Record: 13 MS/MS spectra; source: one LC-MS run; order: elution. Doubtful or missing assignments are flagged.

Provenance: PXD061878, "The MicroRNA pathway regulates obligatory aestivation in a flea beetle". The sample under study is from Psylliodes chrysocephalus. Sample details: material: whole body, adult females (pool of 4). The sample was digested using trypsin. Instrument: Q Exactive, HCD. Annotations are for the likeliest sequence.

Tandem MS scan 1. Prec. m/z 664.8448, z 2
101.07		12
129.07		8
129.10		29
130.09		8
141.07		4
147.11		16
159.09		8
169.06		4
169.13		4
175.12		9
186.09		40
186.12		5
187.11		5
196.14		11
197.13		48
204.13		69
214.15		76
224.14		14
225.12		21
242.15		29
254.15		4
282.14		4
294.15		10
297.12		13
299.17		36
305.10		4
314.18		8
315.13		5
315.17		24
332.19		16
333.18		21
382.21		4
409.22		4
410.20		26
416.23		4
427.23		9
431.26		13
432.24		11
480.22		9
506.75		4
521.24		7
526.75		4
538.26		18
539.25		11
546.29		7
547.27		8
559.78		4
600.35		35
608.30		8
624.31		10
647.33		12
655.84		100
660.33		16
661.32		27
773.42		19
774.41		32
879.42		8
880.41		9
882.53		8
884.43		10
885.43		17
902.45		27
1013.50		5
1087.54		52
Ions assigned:
| m/z | ion |
|---|---|
| 147.11 | y1 |
| 204.13 | y2 |
| 332.19 | y3 |
| 431.26 | y4 |
| 546.29 | y5 |
| 660.33 | y6 |
| 773.42 | y7 |
| 902.45 | y8 |
| 1087.54 | y10 |
| 242.15 | b2 |
| 299.17 | b3 |
| 427.23 | b4 |
| 129.10 | y1-H2O |
| 130.09 | y1-NH3 |
| 186.12 | y2-H2O |
| 187.11 | y2-NH3 |
| 314.18 | y3-H2O |
| 315.17 | y3-NH3 |
| 885.43 | y8-NH3 |
| 1013.50 | y9-NH3 |
| 506.75 | y9-H2O++ |
| 224.14 | b2-H2O |
| 225.12 | b2-NH3 |
| 282.14 | b3-NH3 |
| 409.22 | b4-H2O |
| 410.20 | b4-NH3 |
| 538.26 | b5-H2O |
| 539.25 | b5-NH3 |
| 880.41 | b8-H2O |
| 101.07 | a1 |
| 214.15 | a2 |
| 655.84 | prec-H2O++ |
| 186.09 | int GQ |
| 315.13 | int GQQ[Deamidated] |
What it could be: {"QLGQQ[Deamidated]LNDVQGK": "leaning, 65%", "QLGQQLN[Deamidated]DVQGK": "doubtful, 25%"}
Too few site-determining ions to place the modification firmly.

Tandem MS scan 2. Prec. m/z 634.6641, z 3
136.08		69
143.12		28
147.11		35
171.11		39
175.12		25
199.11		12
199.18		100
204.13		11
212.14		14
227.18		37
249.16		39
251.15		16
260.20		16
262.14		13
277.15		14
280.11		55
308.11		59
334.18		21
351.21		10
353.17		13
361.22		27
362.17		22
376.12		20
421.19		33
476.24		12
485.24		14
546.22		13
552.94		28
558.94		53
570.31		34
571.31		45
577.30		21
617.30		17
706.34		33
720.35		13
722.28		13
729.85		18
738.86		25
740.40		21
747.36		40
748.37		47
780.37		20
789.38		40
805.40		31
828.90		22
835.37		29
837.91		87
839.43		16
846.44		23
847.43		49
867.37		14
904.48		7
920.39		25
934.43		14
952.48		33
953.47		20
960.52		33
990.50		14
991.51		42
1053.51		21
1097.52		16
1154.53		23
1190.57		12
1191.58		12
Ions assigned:
| m/z | ion |
|---|---|
| 175.12 | y1 |
| 361.22 | y3 |
| 476.24 | y4 |
| 577.30 | y5 |
| 706.34 | y6 |
| 805.40 | y7 |
| 952.48 | y8 |
| 1053.51 | y9 |
| 1190.57 | y10 |
| 738.86 | y13++ |
| 789.38 | y14++ |
| 837.91 | y15++ |
| 558.94 | y15+++ |
| 227.18 | b2 |
| 729.85 | y13-H2O++ |
| 780.37 | y14-H2O++ |
| 828.90 | y15-H2O++ |
| 199.18 | a2 |
What it could be: {"LIPTGTQHTFVETDSVR at M+1": "confident, 99%"}
Share of listed intensity explained: 35% | Bond coverage: 12 of 16

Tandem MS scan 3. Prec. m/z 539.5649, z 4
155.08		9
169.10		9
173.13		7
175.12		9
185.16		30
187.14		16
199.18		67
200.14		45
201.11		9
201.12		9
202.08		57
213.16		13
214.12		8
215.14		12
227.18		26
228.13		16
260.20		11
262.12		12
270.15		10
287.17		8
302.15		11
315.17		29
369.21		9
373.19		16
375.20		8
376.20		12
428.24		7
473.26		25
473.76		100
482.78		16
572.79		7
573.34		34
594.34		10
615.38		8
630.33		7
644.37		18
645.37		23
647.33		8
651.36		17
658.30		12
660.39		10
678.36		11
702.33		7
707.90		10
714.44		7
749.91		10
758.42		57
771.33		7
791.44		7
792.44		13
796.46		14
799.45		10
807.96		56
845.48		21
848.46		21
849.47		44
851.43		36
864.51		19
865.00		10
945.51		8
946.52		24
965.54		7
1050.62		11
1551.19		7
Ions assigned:
| m/z | ion |
|---|---|
| 260.20 | y2 |
| 187.14 | y3++ |
| 594.34 | y11++ |
| 651.36 | y12++ |
| 707.90 | y13++ |
| 758.42 | y14++ |
| 807.96 | y15++ |
| 864.51 | y16++ |
| 227.18 | b2 |
| 749.91 | y14-NH3++ |
| 799.45 | y15-NH3++ |
| 199.18 | a2 |
| 315.17 | int LSN |
What it could be: {"ILSNIVTLNHGGQIQGHLLK": "confident, 99%"}
Share of listed intensity explained: 28% | Bond coverage: 9 of 19

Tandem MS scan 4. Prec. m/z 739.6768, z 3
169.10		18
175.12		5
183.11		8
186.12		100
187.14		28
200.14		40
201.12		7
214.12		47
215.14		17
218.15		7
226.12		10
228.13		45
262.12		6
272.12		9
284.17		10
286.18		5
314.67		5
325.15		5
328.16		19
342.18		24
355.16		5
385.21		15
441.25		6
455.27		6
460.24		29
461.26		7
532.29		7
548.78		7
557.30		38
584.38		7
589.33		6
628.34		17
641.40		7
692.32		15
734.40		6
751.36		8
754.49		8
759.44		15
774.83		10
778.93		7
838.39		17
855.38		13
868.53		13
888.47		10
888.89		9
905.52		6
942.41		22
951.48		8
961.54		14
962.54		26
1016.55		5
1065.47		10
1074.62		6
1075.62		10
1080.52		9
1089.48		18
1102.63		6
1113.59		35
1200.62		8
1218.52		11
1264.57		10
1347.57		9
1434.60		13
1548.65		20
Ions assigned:
| m/z | ion |
|---|---|
| 284.17 | y2 |
| 385.21 | y3 |
| 532.29 | y4 |
| 692.32 | y5 |
| 855.38 | y6 |
| 942.41 | y7 |
| 1089.48 | y8 |
| 1218.52 | y9 |
| 1347.57 | y10 |
| 1434.60 | y11 |
| 1548.65 | y12 |
| 774.83 | y12++ |
| 214.12 | b2 |
| 328.16 | b3 |
| 441.25 | b4 |
| 186.12 | a2 |
| 342.18 | int NIN |
What it could be: {"NVNININSEEFSYC[Carbamidomethyl]FTHK at M+1": "confident, 98%"}
Share of listed intensity explained: 38% | Bond coverage: 14 of 17

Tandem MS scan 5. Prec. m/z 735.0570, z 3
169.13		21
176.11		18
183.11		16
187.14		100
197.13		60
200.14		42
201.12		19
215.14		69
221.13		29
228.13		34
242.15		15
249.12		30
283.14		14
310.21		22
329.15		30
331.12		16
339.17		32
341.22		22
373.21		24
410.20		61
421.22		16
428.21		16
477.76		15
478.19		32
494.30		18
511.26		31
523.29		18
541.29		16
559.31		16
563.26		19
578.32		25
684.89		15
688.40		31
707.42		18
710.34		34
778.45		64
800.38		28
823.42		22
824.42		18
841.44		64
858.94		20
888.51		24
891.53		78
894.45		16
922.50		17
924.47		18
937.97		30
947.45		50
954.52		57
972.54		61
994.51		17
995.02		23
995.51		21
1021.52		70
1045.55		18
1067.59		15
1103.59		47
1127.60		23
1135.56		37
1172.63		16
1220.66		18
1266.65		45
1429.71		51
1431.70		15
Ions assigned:
| m/z | ion |
|---|---|
| 688.40 | y6 |
| 972.54 | y9 |
| 1103.59 | y10 |
| 1266.65 | y11 |
| 1429.71 | y12 |
| 858.94 | y15++ |
| 894.45 | y16++ |
| 937.97 | y17++ |
| 994.51 | y18++ |
| 215.14 | b2 |
| 954.52 | y9-H2O |
| 477.76 | y9-H2O++ |
| 197.13 | b2-H2O |
| 310.21 | b3-H2O |
| 187.14 | a2 |
| 373.21 | int TLSA |
| 995.02 | y18++ iso1 |
What it could be: {"ITLSATSVYYMGNIANDLKK at M+1": "fairly confident, 90%"}
Share of listed intensity explained: 35% | Bond coverage: 9 of 19

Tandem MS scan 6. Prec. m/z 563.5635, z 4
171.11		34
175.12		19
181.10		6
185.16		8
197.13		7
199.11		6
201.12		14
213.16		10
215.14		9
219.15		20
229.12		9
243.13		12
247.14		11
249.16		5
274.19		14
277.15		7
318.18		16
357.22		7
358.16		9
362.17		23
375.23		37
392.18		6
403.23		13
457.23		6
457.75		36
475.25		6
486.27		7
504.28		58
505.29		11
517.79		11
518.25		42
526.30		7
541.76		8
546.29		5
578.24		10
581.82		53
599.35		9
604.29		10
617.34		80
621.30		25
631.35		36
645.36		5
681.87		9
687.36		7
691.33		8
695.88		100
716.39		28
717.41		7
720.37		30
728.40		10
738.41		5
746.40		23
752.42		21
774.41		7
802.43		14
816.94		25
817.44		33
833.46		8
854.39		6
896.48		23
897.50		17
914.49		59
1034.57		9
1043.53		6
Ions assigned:
| m/z | ion |
|---|---|
| 175.12 | y1 |
| 375.23 | y3 |
| 504.28 | y4 |
| 746.40 | y6 |
| 357.22 | b3 |
| 599.35 | b5 |
| 1034.57 | b9 |
| 517.79 | b9++ |
| 581.82 | b10++ |
| 631.35 | b11++ |
| 695.88 | b12++ |
| 752.42 | b13++ |
| 816.94 | b14++ |
| 486.27 | y4-H2O |
| 728.40 | y6-H2O |
| 687.36 | b12-NH3++ |
| 201.12 | int SI |
| 215.14 | int LE-CO |
| 229.12 | int VE |
| 243.13 | int LE |
| 817.44 | b14++ iso1 |
What it could be: {"RSILEANLHQVEIELESIR at M+2": "confident, 99%"}
Share of listed intensity explained: 43% | Bond coverage: 11 of 18

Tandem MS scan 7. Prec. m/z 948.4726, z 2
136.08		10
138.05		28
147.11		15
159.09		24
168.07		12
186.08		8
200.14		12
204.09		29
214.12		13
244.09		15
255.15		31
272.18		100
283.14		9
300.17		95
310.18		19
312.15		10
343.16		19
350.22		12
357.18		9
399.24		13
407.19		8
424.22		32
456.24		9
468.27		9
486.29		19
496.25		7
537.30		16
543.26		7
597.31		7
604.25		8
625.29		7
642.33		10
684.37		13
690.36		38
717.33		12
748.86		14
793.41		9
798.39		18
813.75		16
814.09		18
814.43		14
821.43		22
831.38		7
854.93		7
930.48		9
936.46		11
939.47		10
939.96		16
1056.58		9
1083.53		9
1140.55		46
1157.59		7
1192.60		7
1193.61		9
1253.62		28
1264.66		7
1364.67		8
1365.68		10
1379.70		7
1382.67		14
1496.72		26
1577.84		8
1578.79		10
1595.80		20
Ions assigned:
| m/z | ion |
|---|---|
| 147.11 | y1 |
| 310.18 | y2 |
| 424.22 | y3 |
| 537.30 | y4 |
| 684.37 | y5 |
| 821.43 | y6 |
| 936.46 | y7 |
| 1083.53 | y8 |
| 1140.55 | y9 |
| 1253.62 | y10 |
| 1382.67 | y11 |
| 1496.72 | y12 |
| 748.86 | y12++ |
| 1595.80 | y13 |
| 798.39 | y13++ |
| 854.93 | y14++ |
| 300.17 | b2 |
| 399.24 | b3 |
| 642.33 | b5 |
| 793.41 | b13++ |
| 407.19 | y3-NH3 |
| 1364.67 | y11-H2O |
| 496.25 | b4-NH3 |
| 625.29 | b5-NH3 |
| 272.18 | a2 |
| 939.47 | prec-NH3++ |
| 214.12 | int VN |
| 244.09 | int NE |
| 343.16 | int VNE |
| 357.18 | int NEL |
| 456.24 | int LVNE |
| 136.08 | imm Y |
| 159.09 | imm W |
What it could be: {"WLVNELGFDHFINYK at M+1": "fairly confident, 90%"}
Share of listed intensity explained: 62% | Bond coverage: 14 of 14

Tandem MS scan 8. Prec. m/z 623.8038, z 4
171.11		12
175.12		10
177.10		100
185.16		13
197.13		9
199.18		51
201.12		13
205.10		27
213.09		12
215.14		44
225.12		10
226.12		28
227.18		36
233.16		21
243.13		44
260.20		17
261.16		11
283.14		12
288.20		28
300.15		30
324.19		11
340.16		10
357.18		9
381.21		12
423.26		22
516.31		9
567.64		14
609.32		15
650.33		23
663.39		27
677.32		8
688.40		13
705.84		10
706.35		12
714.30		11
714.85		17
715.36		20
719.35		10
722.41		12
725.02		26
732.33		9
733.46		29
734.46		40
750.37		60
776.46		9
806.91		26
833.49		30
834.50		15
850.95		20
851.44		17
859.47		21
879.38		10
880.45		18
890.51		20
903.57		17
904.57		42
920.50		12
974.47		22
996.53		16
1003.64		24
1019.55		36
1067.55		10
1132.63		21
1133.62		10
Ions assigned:
| m/z | ion |
|---|---|
| 260.20 | y2 |
| 423.26 | y3 |
| 609.32 | y5 |
| 722.41 | y6 |
| 859.47 | y7 |
| 996.53 | y8 |
| 1067.55 | y9 |
| 650.33 | y11++ |
| 714.85 | y12++ |
| 750.37 | y13++ |
| 806.91 | y14++ |
| 880.45 | y15++ |
| 974.47 | y17++ |
| 725.02 | y19+++ |
| 205.10 | b2 |
| 879.38 | b9 |
| 705.84 | y12-H2O++ |
| 714.30 | b8-H2O |
| 177.10 | a2 |
| 283.14 | int GPQ |
| 300.15 | int IAD |
| 340.16 | int GGPQ |
| 706.35 | y12-H2O++ iso1 |
| 715.36 | y12++ iso1 |
What it could be: {"GFGGPQGMFLAETMAHHIADYLK at M+1": "confident, 99%"}
Share of listed intensity explained: 40% | Bond coverage: 15 of 22

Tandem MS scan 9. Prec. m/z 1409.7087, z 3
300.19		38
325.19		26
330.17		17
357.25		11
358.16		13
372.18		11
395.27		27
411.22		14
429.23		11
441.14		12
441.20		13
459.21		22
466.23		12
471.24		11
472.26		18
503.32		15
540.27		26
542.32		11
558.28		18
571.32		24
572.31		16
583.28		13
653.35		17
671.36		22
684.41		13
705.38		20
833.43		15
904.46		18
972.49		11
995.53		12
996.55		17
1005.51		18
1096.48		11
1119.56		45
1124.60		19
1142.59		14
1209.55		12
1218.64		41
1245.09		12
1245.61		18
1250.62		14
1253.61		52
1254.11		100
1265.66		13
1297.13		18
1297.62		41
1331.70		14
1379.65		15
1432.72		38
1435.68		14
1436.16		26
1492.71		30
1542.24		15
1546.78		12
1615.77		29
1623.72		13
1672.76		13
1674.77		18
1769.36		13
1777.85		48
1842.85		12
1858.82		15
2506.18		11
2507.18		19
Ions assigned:
| m/z | ion |
|---|---|
| 503.32 | y4 |
| 705.38 | y6 |
| 833.43 | y7 |
| 904.46 | y8 |
| 1005.51 | y9 |
| 1119.56 | y10 |
| 1218.64 | y11 |
| 1331.70 | y12 |
| 1546.78 | y14 |
| 2506.18 | y23 |
| 1253.61 | y23++ |
| 1297.13 | y24++ |
| 1436.16 | y26++ |
| 1492.71 | y27++ |
| 1542.24 | y28++ |
| 1615.77 | y29++ |
| 1777.85 | y32++ |
| 300.19 | b3 |
| 542.32 | b5 |
| 671.36 | b6 |
| 995.53 | b9 |
| 1142.59 | b10 |
| 357.25 | y3-NH3 |
| 1245.09 | y23-NH3++ |
| 1769.36 | y32-NH3++ |
| 395.27 | b4-H2O |
| 653.35 | b6-H2O |
| 1124.60 | b10-H2O |
| 325.19 | int PNI |
| 330.17 | int SIE |
| 372.18 | int IEE |
| 459.21 | int SIEE |
| 466.23 | int PGPVD |
| 571.32 | int PNIFV |
| 684.41 | int PNIFVI |
| 1254.11 | y23++ iso1 |
| 1297.62 | y24++ iso1 |
| 2507.18 | y23 iso1 |
What it could be: {"VLSIEEPNIFVIN[Deamidated]YSPGPVDTDMFNTIVNTAQSDEVKK at M+2": "leaning, 80%", "VLSIEEPNIFVINYSPGPVDTDMFN[Deamidated]TIVNTAQSDEVKK at M+2": "doubtful, 10%"}

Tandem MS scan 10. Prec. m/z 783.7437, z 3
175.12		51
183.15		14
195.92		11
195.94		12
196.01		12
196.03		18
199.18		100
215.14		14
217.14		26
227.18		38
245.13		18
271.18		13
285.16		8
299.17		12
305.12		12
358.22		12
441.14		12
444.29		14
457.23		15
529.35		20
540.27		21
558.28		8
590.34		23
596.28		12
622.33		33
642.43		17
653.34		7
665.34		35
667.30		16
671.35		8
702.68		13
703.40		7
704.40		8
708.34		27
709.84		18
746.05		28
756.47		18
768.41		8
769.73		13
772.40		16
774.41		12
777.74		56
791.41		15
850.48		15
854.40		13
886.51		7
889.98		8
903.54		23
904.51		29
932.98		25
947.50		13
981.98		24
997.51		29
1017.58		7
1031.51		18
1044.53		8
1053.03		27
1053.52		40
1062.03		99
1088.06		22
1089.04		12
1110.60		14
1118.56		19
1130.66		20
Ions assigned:
| m/z | ion |
|---|---|
| 175.12 | y1 |
| 529.35 | y5 |
| 642.43 | y6 |
| 756.47 | y7 |
| 903.54 | y8 |
| 1130.66 | y11 |
| 932.98 | y18++ |
| 997.51 | y19++ |
| 665.34 | y19+++ |
| 1062.03 | y20++ |
| 1118.56 | y21++ |
| 746.05 | y21+++ |
| 227.18 | b2 |
| 271.18 | y2-NH3 |
| 886.51 | y8-NH3 |
| 1053.03 | y20-H2O++ |
| 1053.52 | y20-NH3++ |
| 199.18 | a2 |
| 777.74 | prec-H2O+++ |
| 299.17 | int NLA |
What it could be: {"LIEESNELGPVGGIFNLAAVLR + a calcium ion in place of two protons (+37.947 Da) (site open)": "tentative, 40%", "another sequence or form": "tentative, 60%"}

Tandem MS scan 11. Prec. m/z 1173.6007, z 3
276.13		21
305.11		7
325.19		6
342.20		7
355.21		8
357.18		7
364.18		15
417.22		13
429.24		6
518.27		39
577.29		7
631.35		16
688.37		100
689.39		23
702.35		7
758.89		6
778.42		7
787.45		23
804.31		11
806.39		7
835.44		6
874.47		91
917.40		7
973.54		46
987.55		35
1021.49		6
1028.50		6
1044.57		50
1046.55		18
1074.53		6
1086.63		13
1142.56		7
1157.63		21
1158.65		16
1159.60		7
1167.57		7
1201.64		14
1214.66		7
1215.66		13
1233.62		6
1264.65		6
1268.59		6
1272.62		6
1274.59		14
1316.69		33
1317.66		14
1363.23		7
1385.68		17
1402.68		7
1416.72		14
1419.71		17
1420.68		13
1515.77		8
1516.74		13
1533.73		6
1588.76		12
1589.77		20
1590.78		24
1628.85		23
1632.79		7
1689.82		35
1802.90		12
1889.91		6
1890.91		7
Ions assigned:
| m/z | ion |
|---|---|
| 417.22 | y3 |
| 518.27 | y4 |
| 631.35 | y5 |
| 688.37 | y6 |
| 787.45 | y7 |
| 874.47 | y8 |
| 973.54 | y9 |
| 1086.63 | y10 |
| 1201.64 | y11 |
| 1316.69 | y12 |
| 1632.79 | y15 |
| 1689.82 | y16 |
| 1802.90 | y17 |
| 1889.91 | y18 |
| 342.20 | b3 |
| 702.35 | b6 |
| 1274.59 | b11 |
| 1402.68 | b12 |
| 1515.77 | b13 |
| 1628.85 | b14 |
| 1385.68 | b12-NH3 |
| 357.18 | int IEN |
| 1890.91 | y18 iso1 |
What it could be: {"IVESC[Carbamidomethyl]IENTIDKLISLGGC[Carbamidomethyl]VDDIVSVGITNQR at M+1": "confident, 99%"}
Share of listed intensity explained: 52% | Bond coverage: 19 of 31

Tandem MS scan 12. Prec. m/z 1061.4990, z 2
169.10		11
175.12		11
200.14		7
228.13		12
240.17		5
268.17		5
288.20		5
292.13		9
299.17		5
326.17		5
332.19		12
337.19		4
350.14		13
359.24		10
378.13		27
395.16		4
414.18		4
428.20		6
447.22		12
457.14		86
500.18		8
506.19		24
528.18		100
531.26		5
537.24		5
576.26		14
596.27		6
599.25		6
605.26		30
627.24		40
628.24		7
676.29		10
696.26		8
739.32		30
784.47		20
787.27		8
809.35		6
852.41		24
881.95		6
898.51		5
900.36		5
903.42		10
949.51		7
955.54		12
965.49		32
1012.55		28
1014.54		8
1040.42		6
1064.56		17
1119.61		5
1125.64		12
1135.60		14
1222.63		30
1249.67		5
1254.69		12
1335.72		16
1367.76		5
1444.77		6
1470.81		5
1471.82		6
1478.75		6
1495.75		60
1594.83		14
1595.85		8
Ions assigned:
| m/z | ion |
|---|---|
| 332.19 | y4 |
| 447.22 | y5 |
| 576.26 | y6 |
| 739.32 | y7 |
| 852.41 | y8 |
| 965.49 | y9 |
| 1064.56 | y10 |
| 1135.60 | y11 |
| 1222.63 | y12 |
| 1335.72 | y13 |
| 1495.75 | y14 |
| 1594.83 | y15 |
| 881.95 | y17++ |
| 457.14 | b4 |
| 528.18 | b5 |
| 627.24 | b6 |
| 787.27 | b7 |
| 900.36 | b8 |
| 200.14 | y2-H2O |
| 1040.42 | b10-H2O |
| 500.18 | a5 |
| 169.10 | int PA |
| 268.17 | int PAV |
What it could be: {"C[Pyro-carbamidomethyl]TDPAVC[Carbamidomethyl]LSAVLLYEDGGAK": "leaning, 70%", "another sequence or form": "doubtful, 30%"}

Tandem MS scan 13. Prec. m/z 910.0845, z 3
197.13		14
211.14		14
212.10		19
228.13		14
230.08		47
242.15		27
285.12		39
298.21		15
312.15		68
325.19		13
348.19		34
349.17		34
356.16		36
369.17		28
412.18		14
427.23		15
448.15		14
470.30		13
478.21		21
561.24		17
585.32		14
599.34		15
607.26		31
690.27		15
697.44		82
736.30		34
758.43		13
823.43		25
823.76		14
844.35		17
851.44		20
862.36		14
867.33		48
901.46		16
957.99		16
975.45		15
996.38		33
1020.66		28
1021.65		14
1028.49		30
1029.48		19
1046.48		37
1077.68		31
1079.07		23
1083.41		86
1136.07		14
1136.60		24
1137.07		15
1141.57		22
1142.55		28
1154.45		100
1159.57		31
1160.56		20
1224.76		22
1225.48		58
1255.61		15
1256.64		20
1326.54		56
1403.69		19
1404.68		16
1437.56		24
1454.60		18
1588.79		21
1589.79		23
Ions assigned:
| m/z | ion |
|---|---|
| 349.17 | y3 |
| 478.21 | y4 |
| 607.26 | y5 |
| 736.30 | y6 |
| 867.33 | y7 |
| 996.38 | y8 |
| 1083.41 | y9 |
| 1154.45 | y10 |
| 1225.48 | y11 |
| 1326.54 | y12 |
| 1454.60 | y13 |
| 230.08 | b3 |
| 448.15 | b5 |
| 561.24 | b6 |
| 690.27 | b7 |
| 862.36 | b9 |
| 975.45 | b10 |
| 1046.48 | b11 |
| 1159.57 | b12 |
| 1437.56 | y13-NH3 |
| 844.35 | b9-H2O |
| 1028.49 | b11-H2O |
| 1141.57 | b12-H2O |
| 242.15 | int LQ |
| 298.21 | int LAL |
What it could be: {"GGDMSLETALALLQTAASEMEEESDK at M+2": "confident, 99%"}
Share of listed intensity explained: 49% | Bond coverage: 19 of 25